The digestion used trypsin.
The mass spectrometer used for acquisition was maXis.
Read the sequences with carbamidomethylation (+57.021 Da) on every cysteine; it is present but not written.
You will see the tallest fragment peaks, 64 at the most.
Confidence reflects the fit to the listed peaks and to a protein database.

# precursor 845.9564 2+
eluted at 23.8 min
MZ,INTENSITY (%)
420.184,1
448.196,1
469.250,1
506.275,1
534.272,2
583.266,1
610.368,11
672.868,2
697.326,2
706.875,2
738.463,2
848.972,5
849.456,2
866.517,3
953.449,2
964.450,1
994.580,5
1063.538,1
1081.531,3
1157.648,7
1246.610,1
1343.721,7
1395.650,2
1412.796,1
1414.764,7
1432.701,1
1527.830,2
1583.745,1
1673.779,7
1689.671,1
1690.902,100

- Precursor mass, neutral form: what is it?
  1689.898 Da, from (m/z − 1.00728) × 2.

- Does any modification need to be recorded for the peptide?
  No reportable modification.

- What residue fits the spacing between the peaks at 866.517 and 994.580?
  The residue matching the gap of 128.063 is glutamine (Q), residue mass 128.059.

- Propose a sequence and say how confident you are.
  YLAWYQQKPGLAPR
Chance of being right: 99%

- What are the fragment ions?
  610.368 (y6), 738.463 (y7), 866.517 (y8), 994.580 (y9), 1157.648 (y10), 1343.721 (y11), 1414.764 (y12), 1527.830 (y13), 534.272 (b4), 697.326 (b5), 953.449 (b7), 1081.531 (b8), 1063.538 (b8-H2O), 506.275 (a4), 1690.902 (parent)

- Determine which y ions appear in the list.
  y6, y7, y8, y9, y10, y11, y12 and y13.

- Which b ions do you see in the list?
  b4, b5, b7 and b8.